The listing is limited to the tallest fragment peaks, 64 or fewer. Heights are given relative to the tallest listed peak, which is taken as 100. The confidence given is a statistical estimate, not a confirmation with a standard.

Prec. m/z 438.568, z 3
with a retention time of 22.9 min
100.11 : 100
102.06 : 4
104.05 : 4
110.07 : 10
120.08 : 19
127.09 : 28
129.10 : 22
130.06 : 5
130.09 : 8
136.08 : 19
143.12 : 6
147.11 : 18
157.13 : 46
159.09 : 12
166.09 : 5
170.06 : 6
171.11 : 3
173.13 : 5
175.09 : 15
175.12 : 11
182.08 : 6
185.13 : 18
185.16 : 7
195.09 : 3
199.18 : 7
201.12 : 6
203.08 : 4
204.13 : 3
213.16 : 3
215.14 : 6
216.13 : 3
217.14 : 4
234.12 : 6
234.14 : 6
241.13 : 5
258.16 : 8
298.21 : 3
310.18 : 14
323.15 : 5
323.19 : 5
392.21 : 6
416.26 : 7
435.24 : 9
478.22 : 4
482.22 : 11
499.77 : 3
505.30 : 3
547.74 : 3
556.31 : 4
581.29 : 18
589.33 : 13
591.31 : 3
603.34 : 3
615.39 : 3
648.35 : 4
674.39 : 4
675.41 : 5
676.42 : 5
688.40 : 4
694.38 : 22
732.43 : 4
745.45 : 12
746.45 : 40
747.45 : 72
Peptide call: AMIEHNLLSASK (0.90)
Modifications: none
Matched intensity: 17%
Cleavages seen: 8 of 11
Fragment annotation: imm(E) at 102.06, imm(M) at 104.05, imm(H) at 110.07, y1-H2O at 129.10, y1-NH3 at 130.09, y1 at 147.11, a2 at 175.09, b2 at 203.08, y2-H2O at 216.13, y2 at 234.14, y4 at 392.21, y8²⁺ at 435.24, y9²⁺ at 499.77, y5 at 505.30, y10²⁺ at 556.31, y7 at 732.43

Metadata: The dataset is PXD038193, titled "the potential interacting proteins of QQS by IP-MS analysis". The sample under study is from Arabidopsis thaliana. Sample details: material: anthers; time: flower stage 12-15; genotype: QQS overexpression (35S:QQS-GFP); extract: anti-GFP immunoprecipitation. Enzyme used for proteolysis: trypsin. The spectra come from LTQ, and fragmentation was by HCD.